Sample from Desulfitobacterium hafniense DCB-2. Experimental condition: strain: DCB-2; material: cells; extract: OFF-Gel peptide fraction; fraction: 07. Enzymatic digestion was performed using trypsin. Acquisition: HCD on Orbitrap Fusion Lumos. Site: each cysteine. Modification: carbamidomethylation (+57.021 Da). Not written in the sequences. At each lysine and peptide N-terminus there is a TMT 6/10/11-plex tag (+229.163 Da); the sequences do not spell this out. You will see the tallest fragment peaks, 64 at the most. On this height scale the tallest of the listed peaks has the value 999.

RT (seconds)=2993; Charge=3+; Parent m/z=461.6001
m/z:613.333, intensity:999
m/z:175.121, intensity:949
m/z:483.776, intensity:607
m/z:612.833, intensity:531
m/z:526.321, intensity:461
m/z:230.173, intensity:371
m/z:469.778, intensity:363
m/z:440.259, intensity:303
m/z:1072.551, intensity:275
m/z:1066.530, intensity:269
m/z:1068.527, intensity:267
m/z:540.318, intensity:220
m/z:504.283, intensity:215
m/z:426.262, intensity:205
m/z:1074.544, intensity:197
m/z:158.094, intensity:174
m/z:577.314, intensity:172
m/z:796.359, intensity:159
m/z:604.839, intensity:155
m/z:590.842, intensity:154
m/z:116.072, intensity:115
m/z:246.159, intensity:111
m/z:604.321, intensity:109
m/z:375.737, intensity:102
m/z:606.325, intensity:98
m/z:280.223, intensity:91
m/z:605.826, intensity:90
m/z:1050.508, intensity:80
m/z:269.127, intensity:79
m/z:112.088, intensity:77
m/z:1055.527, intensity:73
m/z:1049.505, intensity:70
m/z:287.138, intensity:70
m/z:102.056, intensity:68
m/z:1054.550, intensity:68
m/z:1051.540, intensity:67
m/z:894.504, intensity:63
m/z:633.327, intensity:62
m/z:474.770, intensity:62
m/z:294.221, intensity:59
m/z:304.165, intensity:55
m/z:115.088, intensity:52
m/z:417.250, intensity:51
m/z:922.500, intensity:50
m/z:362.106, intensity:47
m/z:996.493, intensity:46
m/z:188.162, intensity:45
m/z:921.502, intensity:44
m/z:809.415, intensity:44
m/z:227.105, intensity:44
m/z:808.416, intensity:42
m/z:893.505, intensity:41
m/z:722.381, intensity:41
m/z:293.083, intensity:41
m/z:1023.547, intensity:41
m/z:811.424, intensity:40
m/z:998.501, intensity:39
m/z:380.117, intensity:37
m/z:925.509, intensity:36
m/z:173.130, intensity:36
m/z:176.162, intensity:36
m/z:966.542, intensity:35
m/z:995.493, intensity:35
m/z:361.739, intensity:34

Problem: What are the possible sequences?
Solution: KM[Dioxidation]ESLER
Assignment confidence: highly likely

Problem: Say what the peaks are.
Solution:
102.056 → immonium E
112.088 → immonium R-17
158.094 → y1-17
175.121 → y1
230.173 → cleaved tag
287.138 → y2-17
294.221 → b1^2
304.165 → y2
362.106 → int M[Dioxidation]ES-18
375.737 → b2^2
380.117 → int M[Dioxidation]ES
417.250 → y3
440.259 → b3^2
474.770 → b4-18^2
483.776 → b4^2
504.283 → y4
540.318 → b5^2
604.839 → b6^2
633.327 → y5
796.359 → y6
966.542 → b4

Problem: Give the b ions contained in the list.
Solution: b1, b2, b3, b4, b5 and b6.

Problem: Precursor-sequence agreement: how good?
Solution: That is an error of +10.4 ppm, since the calculated m/z is 461.5953.